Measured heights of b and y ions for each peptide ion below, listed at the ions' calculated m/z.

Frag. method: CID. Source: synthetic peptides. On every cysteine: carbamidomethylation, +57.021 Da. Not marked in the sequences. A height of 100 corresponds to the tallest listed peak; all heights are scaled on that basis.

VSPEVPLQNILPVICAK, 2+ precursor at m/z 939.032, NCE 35
(378.181, 7)(y3) (413.203, 6)(b4) (491.265, 5)(y4) (512.271, 21)(b5) (683.400, 16)(y12(2+))
(687.386, 38)(y6) (722.408, 2)(b7) (732.934, 9)(y13(2+)) (797.455, 4)(y14(2+)) (800.470, 13)(y7)
(845.982, 100)(y15(2+)) (850.467, 6)(b8) (889.498, 3)(y16(2+)) (913.554, 4)(y8) (964.510, 2)(b9)
(1027.597, 8)(y9) (1077.594, 7)(b10) (1155.655, 4)(y10) (1190.678, 18)(b11) (1268.740, 2)(y11)
(1365.792, 87)(y12) (1386.799, 3)(b13) (1464.861, 3)(y13) (1499.883, 5)(b14)

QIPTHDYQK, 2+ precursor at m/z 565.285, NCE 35
(242.150, 15)(b2) (438.235, 11)(y3) (444.714, 27)(y7(2+)) (553.262, 3)(y4) (690.321, 2)(y5)
(692.336, 3)(b6) (888.421, 100)(y7) (983.458, 2)(b8)

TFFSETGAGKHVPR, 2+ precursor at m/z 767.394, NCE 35
(249.123, 8)(b2) (272.172, 57)(y2) (371.240, 34)(y3) (382.730, 2)(y7(2+)) (396.192, 4)(b3)
(411.241, 4)(y8(2+)) (461.764, 9)(y9(2+)) (483.224, 3)(b4) (508.299, 100)(y4) (513.748, 1)(b10(2+))
(526.286, 6)(y10(2+)) (569.802, 28)(y11(2+)) (582.278, 1)(b11(2+)) (612.266, 6)(b5) (636.394, 20)(y5)
(643.336, 60)(y12(2+)) (680.338, 3)(b13(2+)) (693.415, 65)(y6) (713.314, 5)(b6) (716.870, 4)(y13(2+))
(821.474, 79)(y8) (841.373, 8)(b8) (898.394, 7)(b9) (922.522, 93)(y9) (1026.489, 13)(b10)
(1051.564, 22)(y10) (1138.596, 35)(y11) (1163.548, 4)(b11) (1262.616, 77)(b12) (1285.665, 16)(y12)
(1359.669, 5)(b13)

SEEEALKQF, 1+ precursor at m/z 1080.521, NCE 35
(346.124, 3)(b3) (422.240, 14)(y3) (475.167, 3)(b4) (535.324, 8)(y4) (546.204, 15)(b5)
(606.361, 6)(y5) (659.288, 36)(b6) (735.404, 4)(y6) (787.383, 10)(b7) (864.446, 9)(y7)
(915.442, 100)(b8)

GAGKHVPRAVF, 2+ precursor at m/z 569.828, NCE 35
(186.087, 11)(b3) (314.182, 6)(b4) (402.235, 4)(b8(2+)) (413.240, 24)(y7(2+)) (437.754, 9)(b9(2+))
(451.241, 2)(b5) (477.288, 4)(y8(2+)) (487.288, 98)(b10(2+)) (492.293, 7)(y4) (505.798, 15)(y9(2+))
(541.317, 20)(y10(2+)) (550.310, 51)(b6) (589.346, 75)(y5) (688.414, 48)(y6) (803.464, 2)(b8)
(825.473, 100)(y7) (874.501, 1)(b9) (973.569, 2)(b10)

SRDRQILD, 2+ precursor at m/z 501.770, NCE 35
(244.140, 9)(b2) (247.129, 8)(y2) (258.138, 4)(b4(2+)) (322.690, 13)(y5(2+)) (359.167, 38)(b3)
(360.213, 4)(y3) (378.709, 29)(b6(2+)) (435.251, 100)(b7(2+)) (458.254, 4)(y7(2+)) (488.271, 2)(y4)
(515.268, 5)(b4) (643.327, 1)(b5) (644.373, 41)(y5) (756.411, 1)(b6) (759.400, 17)(y6)

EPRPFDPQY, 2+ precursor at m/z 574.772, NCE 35
(182.081, 19)(y1) (227.103, 1)(b2) (310.140, 3)(y2) (383.204, 3)(b3) (407.193, 100)(y3)
(420.206, 22)(b7(2+)) (484.235, 38)(b8(2+)) (522.219, 12)(y4) (627.325, 3)(b5) (742.352, 35)(b6)
(766.341, 6)(y6) (839.405, 1)(b7) (967.463, 7)(b8)